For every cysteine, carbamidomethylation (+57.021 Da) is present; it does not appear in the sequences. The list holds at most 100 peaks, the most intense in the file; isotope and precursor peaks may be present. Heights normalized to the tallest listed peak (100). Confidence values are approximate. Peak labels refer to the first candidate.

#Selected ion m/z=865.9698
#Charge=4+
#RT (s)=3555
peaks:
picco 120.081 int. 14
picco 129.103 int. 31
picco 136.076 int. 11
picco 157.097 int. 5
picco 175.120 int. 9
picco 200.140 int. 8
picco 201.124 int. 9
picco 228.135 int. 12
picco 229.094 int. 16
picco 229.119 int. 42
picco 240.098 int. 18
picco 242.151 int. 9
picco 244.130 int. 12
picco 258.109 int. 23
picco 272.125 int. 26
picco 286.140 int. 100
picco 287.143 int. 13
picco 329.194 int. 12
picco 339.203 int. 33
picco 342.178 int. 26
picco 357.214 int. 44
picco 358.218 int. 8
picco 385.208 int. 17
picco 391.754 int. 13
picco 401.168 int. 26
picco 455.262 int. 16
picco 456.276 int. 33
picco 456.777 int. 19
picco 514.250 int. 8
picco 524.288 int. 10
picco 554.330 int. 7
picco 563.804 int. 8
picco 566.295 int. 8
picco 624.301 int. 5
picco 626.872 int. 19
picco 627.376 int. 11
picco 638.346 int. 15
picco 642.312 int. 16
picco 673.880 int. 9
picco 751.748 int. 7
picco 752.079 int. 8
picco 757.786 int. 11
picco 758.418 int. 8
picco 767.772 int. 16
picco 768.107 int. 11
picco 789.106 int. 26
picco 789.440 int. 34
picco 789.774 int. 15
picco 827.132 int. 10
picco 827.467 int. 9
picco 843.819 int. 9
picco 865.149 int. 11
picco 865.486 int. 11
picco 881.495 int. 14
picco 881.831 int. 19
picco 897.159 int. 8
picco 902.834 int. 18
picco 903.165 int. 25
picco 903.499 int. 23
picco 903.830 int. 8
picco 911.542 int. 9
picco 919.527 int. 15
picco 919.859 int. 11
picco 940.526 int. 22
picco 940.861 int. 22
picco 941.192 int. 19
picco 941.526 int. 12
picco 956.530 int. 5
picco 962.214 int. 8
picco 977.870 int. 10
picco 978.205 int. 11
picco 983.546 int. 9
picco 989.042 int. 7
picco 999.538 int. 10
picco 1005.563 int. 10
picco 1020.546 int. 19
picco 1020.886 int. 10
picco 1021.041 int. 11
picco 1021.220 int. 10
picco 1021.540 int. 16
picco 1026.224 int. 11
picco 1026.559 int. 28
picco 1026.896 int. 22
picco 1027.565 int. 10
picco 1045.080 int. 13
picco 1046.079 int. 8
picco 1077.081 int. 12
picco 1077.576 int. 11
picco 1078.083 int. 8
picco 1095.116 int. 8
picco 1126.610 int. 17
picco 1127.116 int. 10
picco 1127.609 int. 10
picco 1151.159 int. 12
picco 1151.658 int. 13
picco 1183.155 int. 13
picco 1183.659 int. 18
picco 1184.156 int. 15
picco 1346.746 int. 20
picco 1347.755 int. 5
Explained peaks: 129.103 [int. GV-28], 157.097 [int. GV], 175.120 [y1], 200.140 [int. LN-28], 201.124 [a2], 228.135 [int. LN], 229.094 [int. NN], 229.119 [b2], 240.098 [int. EQ-18], 242.151 [int. QL], 258.109 [int. EQ], 272.125 [int. DGV], 286.140 [b3], 287.143 [b3 iso1], 329.194 [y3], 342.178 [int. LNN], 357.214 [a4], 358.218 [a4 iso1], 385.208 [b4], 391.754 [y7^2+], 401.168 [int. DGVE], 455.262 [int. LNNI], 456.276 [y8^2+], 456.777 [y8^2+ iso1], 514.250 [b5], 624.301 [b6-18], 626.872 [y11^2+], 627.376 [y11^2+ iso1], 642.312 [b6], 789.106 [y21^3+], 789.440 [y21^3+ iso1], 789.774 [y21^3+ iso2], 902.834 [y24^3+], 903.165 [y24^3+ iso1], 903.499 [y24^3+ iso2], 903.830 [y24^3+ iso3], 911.542 [y8], 940.526 [y25^3+], 940.861 [y25^3+ iso1], 941.192 [y25^3+ iso2], 941.526 [y25^3+ iso3], 1020.546 [y18^2+], 1021.041 [y18^2+ iso1], 1021.540 [y18^2+ iso2], 1026.224 [y27^3+], 1026.559 [y27^3+ iso1], 1026.896 [y27^3+ iso2], 1045.080 [y19-64^2+], 1077.081 [y19^2+], 1077.576 [y19^2+ iso1], 1078.083 [y19^2+ iso2], 1126.610 [y20^2+], 1127.116 [y20^2+ iso1], 1127.609 [y20^2+ iso2], 1151.159 [y21-64^2+], 1151.658 [y21-64^2+ iso1], 1183.155 [y21^2+], 1183.659 [y21^2+ iso1], 1184.156 [y21^2+ iso2]
Sequences that fit:
  IDGVEQLNNILVIGM[+15.9949]TNRPDLIDEALLRPGR (confidence 0.99)
PTMs: oxidation on M15
Formula: C149H254N44O48S
Monoisotopic mass: 3459.8508 Da
Matched intensity: 71%
Measured neutral mass: 3459.850 Da
Order not shown by the fragments: I1-D2, N8-I10, G14-D20, L21-D23, A25-R28, P29-G30

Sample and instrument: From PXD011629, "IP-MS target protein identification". Antibody cross-linked to CNBr-activated Sepharose 4B, pull-down from membrane or nuclear extracts; target band excised from Coomassie-stained SDS-PAGE, in-gel digested; LC-MS/MS on Q Exactive or LTQ Orbitrap Velos. Cleaved with trypsin. Ion dissociation was performed by HCD.